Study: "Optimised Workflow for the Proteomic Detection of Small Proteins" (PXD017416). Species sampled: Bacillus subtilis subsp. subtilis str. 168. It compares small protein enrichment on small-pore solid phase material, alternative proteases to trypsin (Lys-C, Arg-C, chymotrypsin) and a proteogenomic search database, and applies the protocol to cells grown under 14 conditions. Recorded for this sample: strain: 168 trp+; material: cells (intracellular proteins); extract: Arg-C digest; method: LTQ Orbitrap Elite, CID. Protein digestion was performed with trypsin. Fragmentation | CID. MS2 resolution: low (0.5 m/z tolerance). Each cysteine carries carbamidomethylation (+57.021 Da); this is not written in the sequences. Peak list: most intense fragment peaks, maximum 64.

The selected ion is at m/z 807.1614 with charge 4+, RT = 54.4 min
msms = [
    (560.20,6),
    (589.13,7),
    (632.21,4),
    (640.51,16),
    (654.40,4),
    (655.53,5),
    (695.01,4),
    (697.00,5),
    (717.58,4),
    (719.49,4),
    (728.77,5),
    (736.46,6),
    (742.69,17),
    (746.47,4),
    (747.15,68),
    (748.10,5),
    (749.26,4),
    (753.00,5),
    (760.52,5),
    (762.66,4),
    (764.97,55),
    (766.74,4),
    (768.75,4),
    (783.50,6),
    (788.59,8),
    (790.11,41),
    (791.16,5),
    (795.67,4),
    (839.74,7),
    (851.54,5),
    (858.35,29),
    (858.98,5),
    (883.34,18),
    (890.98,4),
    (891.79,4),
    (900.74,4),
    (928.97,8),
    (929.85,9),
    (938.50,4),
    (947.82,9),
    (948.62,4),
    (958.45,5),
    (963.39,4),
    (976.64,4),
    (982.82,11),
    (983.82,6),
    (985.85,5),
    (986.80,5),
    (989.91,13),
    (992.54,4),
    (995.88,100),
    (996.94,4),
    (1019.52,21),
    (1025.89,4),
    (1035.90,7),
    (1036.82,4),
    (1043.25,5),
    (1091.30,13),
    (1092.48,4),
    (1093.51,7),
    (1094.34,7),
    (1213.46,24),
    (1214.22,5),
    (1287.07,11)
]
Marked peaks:
640.51 y11++
790.11 y13++ +WL
883.34 y15++ +SV
947.82 y16++ +E
982.82 y17++ +A
1091.30 y19++ +SQ[+0.9840]
1213.46 y21++ +PF
1287.07 y22++ +F
858.35 y22+++
995.88 y26+++
1019.52 y27+++ +A
654.40 b7+
Candidates:
1. VAAPDTVFPFSQ[+0.9840]AESVWLPNHKDVLETAR (0.60)
2. VAAPDTVFPFSQAESVWLPN[+0.9840]HKDVLETAR (0.30)
The doubt is over which residue is modified.
Observed mass: 3224.616 Da